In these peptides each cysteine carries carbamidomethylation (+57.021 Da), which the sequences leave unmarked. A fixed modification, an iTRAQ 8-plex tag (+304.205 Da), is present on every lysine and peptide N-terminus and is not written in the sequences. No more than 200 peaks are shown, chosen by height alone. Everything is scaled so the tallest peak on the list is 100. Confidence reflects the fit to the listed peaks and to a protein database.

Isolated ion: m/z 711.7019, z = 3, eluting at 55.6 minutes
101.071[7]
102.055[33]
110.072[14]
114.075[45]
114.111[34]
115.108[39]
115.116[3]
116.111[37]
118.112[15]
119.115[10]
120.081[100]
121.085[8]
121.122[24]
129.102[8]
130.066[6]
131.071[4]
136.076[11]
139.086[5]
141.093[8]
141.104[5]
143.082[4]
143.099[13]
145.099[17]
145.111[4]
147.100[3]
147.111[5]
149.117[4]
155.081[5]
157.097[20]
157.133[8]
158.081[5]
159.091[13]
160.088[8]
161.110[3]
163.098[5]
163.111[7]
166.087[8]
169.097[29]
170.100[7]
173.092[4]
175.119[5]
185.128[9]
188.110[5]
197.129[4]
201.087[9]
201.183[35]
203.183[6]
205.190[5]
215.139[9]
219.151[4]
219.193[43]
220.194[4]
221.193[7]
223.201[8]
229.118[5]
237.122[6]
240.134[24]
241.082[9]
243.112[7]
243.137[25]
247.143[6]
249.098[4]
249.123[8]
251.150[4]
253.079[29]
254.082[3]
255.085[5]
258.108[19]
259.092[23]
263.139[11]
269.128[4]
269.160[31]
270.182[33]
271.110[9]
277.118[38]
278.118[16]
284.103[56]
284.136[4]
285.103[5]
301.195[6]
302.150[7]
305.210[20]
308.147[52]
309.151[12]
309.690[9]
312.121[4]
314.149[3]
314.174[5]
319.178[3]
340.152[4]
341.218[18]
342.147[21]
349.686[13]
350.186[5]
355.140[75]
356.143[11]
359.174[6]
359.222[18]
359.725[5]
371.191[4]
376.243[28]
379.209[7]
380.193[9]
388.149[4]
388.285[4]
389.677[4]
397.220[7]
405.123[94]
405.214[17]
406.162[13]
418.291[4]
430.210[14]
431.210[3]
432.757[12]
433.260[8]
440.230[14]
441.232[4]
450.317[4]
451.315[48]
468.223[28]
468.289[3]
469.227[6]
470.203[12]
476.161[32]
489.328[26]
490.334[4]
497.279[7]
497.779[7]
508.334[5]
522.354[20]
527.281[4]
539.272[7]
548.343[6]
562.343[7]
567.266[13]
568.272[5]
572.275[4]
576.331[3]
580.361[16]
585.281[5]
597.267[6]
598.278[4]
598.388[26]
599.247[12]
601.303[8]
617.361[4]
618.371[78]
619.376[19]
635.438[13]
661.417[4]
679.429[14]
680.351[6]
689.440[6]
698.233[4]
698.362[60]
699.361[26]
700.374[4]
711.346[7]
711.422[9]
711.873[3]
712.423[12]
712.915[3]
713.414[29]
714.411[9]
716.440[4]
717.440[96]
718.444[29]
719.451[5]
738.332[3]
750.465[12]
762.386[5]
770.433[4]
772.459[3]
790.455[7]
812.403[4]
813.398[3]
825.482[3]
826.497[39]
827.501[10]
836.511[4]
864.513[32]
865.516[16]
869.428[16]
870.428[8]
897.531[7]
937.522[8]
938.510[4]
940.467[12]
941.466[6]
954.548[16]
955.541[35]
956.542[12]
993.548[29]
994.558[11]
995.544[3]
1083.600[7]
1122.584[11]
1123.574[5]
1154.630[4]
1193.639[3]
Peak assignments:
ion	m/z
y2	269.160
y3	397.220
y5	601.303
y6	698.362
y6²⁺	349.686
y7	812.403
y8	869.428
y9	940.467
b1	376.243
b2	489.328
b3	618.371
b4	717.440
b5	864.513
b6	993.548
b7	1122.584
b8	1193.639
y2-H2O	251.150
y3-H2O	379.209
y3-NH3	380.193
a5	836.511
internal PGF	302.150
internal FEE-H2O	388.149
internal FEE	406.162
internal PGFQH	567.266
imm. Q	101.071
imm. E	102.055
imm. H	110.072
whole tag	305.210
reporter	114.111
reporter	115.108
reporter	115.116
reporter	116.111
reporter	118.112
reporter	119.115
reporter	121.122
y6²⁺+i	350.186
b2+i	490.334
internal PGFQH+i	568.272
b3+i	619.376
y6+i	699.361
b4+i	718.444
b4+2i	719.451
b5+i	865.516
y8+i	870.428
y9+i	941.466
b6+i	994.558
Putative peptide: AIEVFEEAAGNPGFQHL, 0.99
Mods: only the fixed ones | Molecular formula: C90[13C]7H145N24[15N]O29 | Calculated mass: 2132.0845 Da | Precursor mass error: -0.3 ppm | Cleavages seen: 14 of 16 | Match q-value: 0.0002 | From protein: Xanthine dehydrogenase (C7M84_013571, A0A3R7NW33) | Location: 305-321 | Organism: Penaeus vannamei | Observed mass: 2132.084 Da | Peptide ends: one end was not made by the enzyme | Stretches of unproven order: G13-F14, H16-L17

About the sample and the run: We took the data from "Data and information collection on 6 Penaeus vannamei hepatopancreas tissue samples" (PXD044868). Sample from Penaeus vannamei. Sample details: material: hepatopancreas; treatment: white spot syndrome virus infection; time: 12 h post infection. Proteolysis was carried out with trypsin. These spectra were measured on Q Exactive HF.